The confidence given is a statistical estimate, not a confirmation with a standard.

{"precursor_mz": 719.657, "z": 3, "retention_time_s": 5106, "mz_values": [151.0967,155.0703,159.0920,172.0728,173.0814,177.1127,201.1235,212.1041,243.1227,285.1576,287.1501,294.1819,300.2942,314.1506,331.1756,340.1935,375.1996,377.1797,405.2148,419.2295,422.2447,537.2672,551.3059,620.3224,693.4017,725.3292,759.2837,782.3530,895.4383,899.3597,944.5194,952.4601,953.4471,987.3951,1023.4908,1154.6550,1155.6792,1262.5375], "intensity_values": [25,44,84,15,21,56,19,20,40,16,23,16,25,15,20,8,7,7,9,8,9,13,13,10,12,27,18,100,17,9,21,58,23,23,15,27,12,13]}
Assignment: LGNMGGDMPNFAGLGGMDQFK, 99%
Modified residues: none | Intensity explained: 37% | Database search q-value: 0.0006 | From protein: HSP90 co-chaperone p23 (PF3D7_1453700, Q8IKU1) | Taxon: Plasmodium falciparum | Precursor neutral mass: 2155.949 Da
Peak identities: b3 (285.1576); y2 (294.1819); y3-NH3 (405.2148); y3 (422.2447); y4 (537.2672); y6 (725.3292); b8-NH3 (759.2837); y7 (782.3530); y8 (895.4383); y9 (952.4601); b10 (987.3951); y10 (1023.4908); b13 (1262.5375)

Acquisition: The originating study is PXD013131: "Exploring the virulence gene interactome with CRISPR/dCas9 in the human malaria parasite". The sample comes from Plasmodium falciparum 3D7. The peptides come from proteins digested with trypsin. Mass spectrometer: Q Exactive HF-X. Fragmentation method: HCD.